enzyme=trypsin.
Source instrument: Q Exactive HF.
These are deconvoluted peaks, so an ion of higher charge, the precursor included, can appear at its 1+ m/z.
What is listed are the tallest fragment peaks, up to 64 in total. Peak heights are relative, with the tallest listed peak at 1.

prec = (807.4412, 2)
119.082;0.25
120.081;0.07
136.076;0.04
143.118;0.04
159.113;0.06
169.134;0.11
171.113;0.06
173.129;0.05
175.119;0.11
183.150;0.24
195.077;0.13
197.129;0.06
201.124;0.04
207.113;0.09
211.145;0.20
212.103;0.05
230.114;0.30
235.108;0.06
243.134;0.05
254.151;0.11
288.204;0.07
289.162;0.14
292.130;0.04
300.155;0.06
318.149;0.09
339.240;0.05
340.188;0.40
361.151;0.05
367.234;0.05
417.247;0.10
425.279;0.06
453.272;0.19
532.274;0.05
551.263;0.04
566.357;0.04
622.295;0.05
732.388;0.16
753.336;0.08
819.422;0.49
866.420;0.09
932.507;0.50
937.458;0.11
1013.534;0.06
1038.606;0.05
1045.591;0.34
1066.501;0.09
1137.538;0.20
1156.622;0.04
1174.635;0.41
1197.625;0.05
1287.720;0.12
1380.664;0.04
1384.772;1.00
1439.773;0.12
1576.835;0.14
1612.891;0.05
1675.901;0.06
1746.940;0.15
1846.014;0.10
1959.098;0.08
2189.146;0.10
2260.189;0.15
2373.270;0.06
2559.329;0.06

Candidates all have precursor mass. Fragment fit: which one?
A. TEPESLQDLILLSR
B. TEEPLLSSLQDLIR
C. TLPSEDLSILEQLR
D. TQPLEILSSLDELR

TQPLEILSSLDELR, option D.

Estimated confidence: 99%
Peaks accounted for: 1384.772 = y12; 932.507 = y8; 819.422 = y7; 1174.635 = y10; 340.188 = internal-PLE; 1045.591 = y9; 230.114 = b2; 183.150 = internal-PL-CO; 211.145 = internal-PL; 453.272 = internal-PLEI; 732.388 = y6; 1287.720 = y11; 1439.773 = b13; 175.119 = y1; 417.247 = y3; 288.204 = y2; 243.134 = internal-LE; 532.274 = y4; 212.103 = b2-H2O; 173.129 = internal-LS-CO; 566.357 = internal-PLEIL; 1156.622 = y10-H2O; 201.124 = internal-LS